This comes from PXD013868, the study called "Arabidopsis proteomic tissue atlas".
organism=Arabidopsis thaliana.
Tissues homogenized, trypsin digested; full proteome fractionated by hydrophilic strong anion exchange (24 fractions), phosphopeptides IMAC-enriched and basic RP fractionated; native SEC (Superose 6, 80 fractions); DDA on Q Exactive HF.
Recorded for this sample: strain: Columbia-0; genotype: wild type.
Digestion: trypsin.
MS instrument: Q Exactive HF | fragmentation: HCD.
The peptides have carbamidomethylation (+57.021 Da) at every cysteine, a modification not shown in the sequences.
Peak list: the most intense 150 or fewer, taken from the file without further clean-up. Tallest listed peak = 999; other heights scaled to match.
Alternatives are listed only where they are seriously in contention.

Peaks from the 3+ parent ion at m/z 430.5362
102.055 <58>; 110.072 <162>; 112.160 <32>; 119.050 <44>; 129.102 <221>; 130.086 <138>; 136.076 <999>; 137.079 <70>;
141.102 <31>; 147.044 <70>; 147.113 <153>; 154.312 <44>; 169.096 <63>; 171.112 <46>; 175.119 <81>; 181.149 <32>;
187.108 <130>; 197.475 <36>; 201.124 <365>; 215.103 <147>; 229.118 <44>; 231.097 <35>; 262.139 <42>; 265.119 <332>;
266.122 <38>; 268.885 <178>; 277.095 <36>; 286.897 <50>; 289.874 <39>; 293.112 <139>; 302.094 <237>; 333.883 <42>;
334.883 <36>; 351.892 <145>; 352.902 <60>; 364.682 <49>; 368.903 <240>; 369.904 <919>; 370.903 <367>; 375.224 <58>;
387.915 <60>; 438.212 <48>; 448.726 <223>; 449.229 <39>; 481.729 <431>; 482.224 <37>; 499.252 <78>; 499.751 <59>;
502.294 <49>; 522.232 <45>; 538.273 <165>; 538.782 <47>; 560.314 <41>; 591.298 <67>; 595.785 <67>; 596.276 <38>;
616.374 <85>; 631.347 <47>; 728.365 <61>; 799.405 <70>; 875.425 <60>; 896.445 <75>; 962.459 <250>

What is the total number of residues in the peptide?
It has 11 residues.

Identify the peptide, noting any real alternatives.
YETPAHTDIDK, probability 0.90

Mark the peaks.
102.06 [immonium E] | 110.07 [immonium H] | 129.10 [y1-H2O] | 130.09 [y1-NH3] | 136.08 [immonium Y] | 137.08 [immonium Y isotope] | 147.11 [y1] | 262.14 [y2] | 265.12 [a2] | 266.12 [a2 isotope] | 293.11 [b2] | 364.68 [y6++] | 375.22 [y3] | 448.73 [y8++] | 449.23 [y8++ isotope] | 499.25 [y9++] | 499.75 [y9++ isotope] | 522.23 [int. PAHTD] | 591.30 [y5] | 896.45 [y8]
Looks chimeric with: VDISDEAQKER [z=3] - 175.12 [y1] | 215.10 [b2] | 560.31 [y4] | 631.35 [y5] | 875.43 [y7] | 962.46 [y8]